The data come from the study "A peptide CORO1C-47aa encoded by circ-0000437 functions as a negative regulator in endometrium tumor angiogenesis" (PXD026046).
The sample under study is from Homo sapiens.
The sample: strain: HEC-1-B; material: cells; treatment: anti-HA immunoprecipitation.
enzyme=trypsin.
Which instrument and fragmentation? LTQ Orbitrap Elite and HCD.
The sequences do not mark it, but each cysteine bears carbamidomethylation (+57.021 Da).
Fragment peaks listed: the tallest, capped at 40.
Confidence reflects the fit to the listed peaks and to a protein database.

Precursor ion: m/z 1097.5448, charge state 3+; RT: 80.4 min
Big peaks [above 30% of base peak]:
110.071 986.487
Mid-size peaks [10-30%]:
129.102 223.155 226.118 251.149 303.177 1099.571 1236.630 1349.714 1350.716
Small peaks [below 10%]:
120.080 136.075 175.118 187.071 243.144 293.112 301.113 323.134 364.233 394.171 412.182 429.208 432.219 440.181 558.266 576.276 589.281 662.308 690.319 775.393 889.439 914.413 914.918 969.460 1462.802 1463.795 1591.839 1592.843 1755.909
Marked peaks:
175.118: y1
303.177: y2
432.219: y3
662.308: y5
775.393: y6
889.439: y7
986.487: y8
1099.571: y9
1236.630: y10
1349.714: y11
1462.802: y12
1591.839: y13
187.071: b2
301.113: b3
429.208: b4
576.276: b5
690.319: b6
914.413: b15++
969.460: y8-NH3
412.182: b4-NH3
558.266: b5-H2O
223.155: internal-LH-CO
243.144: internal-NK
251.149: internal-LH
293.112: internal-YE
364.233: internal-ILH
440.181: internal-FYE
110.071: imm(H)
120.080: imm(F)
136.075: imm(Y)
914.918: b15++ isotope
1350.716: y11 isotope
1463.795: y12 isotope
1592.843: y13 isotope
Peptide call: ADNKFNKEQQNAFYEILHLPNLTEEQR with an M+1 precursor, fair, 65%; else ADNKFNKEQQN[+0.9840]AFYEILHLPNLTEEQR, speculative, 15%